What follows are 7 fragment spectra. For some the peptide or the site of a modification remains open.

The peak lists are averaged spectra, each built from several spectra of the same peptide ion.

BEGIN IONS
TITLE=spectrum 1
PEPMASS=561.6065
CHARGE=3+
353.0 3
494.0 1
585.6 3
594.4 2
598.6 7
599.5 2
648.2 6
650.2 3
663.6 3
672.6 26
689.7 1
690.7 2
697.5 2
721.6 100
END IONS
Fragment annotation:
353.0,y5^2
648.2,y10^2
721.6,y11^2
672.6,y11-H3PO4^2
Shortlist: {"LKFENIFSHS(ph)PQR": 0.80, "LKFENIFS(ph)HSPQR": 0.05}

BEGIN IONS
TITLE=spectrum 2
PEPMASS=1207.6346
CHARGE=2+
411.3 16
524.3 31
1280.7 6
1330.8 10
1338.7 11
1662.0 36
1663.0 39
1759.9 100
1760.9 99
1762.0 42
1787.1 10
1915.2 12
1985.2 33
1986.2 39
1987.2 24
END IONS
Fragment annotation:
1280.7,y11
1759.9,y16
1985.2,b19
1662.0,y16-H3PO4
524.3,b5-H2O
1760.9,y16 13C
1986.2,b19 13C
Shortlist: {"DIILSLPPDLGPALQELKAPS(ph)F": 0.60}

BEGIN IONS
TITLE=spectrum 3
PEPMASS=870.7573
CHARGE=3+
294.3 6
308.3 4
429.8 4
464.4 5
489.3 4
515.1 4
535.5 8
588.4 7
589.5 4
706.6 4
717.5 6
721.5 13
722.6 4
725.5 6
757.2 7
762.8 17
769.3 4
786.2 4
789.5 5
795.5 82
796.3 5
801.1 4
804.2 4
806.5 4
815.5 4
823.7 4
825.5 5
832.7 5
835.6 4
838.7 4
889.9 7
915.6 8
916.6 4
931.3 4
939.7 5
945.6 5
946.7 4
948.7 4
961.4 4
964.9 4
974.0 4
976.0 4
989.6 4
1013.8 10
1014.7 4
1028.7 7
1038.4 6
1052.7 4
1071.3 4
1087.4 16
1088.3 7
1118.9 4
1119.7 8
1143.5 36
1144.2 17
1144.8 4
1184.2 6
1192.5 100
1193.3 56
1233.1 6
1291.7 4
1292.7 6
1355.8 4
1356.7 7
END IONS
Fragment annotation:
294.3,y2
464.4,y4
535.5,y5
721.5,y6
915.6,y8
1028.7,y9
1013.8,y17^2
1087.4,y18^2
1192.5,y20^2
795.5,y20^3
815.5,b7
945.6,b16^2
308.3,b3-NH3
989.6,b17-H3PO4^2
762.8,y19^3 or y20-H3PO4^3
1143.5,y19^2 or y10
722.6,y6 13C
916.6,y8 13C
Shortlist: {"NIPLFMVQNDS(ph)KDLGHWAGLFK": 0.99}
Calculated mass: 2609.2502 Da; Intensity explained: 54%

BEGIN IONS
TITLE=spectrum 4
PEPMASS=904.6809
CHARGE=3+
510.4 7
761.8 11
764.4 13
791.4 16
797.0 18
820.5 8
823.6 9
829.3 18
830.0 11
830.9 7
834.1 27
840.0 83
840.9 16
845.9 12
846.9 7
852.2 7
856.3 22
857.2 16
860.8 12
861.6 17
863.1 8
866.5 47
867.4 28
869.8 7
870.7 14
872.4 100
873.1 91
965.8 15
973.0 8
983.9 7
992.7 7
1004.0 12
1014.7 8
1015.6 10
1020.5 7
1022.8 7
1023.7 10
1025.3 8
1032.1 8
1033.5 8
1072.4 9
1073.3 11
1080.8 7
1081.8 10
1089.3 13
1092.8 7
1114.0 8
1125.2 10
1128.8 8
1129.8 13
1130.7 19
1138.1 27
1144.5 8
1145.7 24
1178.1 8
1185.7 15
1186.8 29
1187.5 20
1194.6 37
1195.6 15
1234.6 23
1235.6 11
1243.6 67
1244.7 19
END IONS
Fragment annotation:
510.4,y8^2
761.8,y13^2
1014.7,y17^2
1129.8,y19^2
1186.8,y20^2
791.4,y20^3
1022.8,y18-H3PO4^2
1080.8,y19-H3PO4^2
1025.3,b19-H3PO4^2
1234.6,b22-H3PO4^2 or y21-NH3^2
872.4,parent-H3PO4^3
Shortlist: {"NILNDDGS(ph)S(ph)DGNDTDVHSMFDRK": 0.30, "NILNDDGSS(ph)DGNDTDVHS(ph)MFDRK": 0.25, "NILNDDGSSDGNDT(ph)DVHS(ph)MFDRK": 0.15, "NILNDDGS(ph)SDGNDTDVHS(ph)MFDRK": 0.10}

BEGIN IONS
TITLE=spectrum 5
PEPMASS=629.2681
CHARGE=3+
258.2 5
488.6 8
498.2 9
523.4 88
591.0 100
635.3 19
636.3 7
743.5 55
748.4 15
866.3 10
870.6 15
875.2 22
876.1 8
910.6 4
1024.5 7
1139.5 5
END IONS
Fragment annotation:
743.5,y6
910.6,y7
1024.5,y8
875.2,y14^2
498.2,b4
635.3,b5
748.4,b6
870.6,b14^2
258.2,y2-H2O
523.4,b9-H3PO4^2
488.6,b8^2 or b12-H2O^3
866.3,y14-H2O^2 or y14-NH3^2
636.3,b5 13C
Shortlist: {"HNMDHINNS(ph)PIQEEK": 0.99}
Calculated mass: 1884.7826 Da; Intensity explained: 70%

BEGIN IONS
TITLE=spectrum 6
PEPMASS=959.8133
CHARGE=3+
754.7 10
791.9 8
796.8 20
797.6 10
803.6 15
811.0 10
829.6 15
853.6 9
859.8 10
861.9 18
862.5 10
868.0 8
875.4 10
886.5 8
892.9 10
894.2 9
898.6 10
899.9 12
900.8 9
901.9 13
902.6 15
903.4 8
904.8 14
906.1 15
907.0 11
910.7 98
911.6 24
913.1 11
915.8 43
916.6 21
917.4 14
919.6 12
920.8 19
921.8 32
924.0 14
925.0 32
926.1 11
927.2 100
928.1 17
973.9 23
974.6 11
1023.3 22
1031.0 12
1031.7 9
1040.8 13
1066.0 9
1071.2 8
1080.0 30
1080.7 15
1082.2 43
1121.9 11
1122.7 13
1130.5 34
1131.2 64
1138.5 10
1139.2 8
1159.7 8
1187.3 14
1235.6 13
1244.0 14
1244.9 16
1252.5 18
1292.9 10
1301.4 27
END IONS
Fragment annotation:
803.6,y14^2
1023.3,y18^2
1080.0,y19^2
1130.5,y20^2
1187.3,y21^2
1301.4,y23^2
1159.7,b10
927.2,parent-H3PO4^3
Shortlist: {"LYNNLTNVNLINSNIVGGDS(ph)IEHRK": 0.50, "LYNNLTNVNLINS(ph)NIVGGDSIEHRK": 0.40}

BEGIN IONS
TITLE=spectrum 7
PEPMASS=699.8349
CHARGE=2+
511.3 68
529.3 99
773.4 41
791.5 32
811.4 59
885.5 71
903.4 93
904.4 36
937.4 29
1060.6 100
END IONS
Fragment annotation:
903.4,y8
511.3,b5-H3PO4
811.4,b8-H3PO4
904.4,y8 13C
Shortlist: {"KISS(ph)LGDKDNNK": 0.65, "KIS(ph)SLGDKDNNK": 0.25}

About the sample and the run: The sample originates from Plasmodium falciparum. The data were collected using CID fragmentation. Fragments were measured at unit resolution, so match them within 0.5 m/z.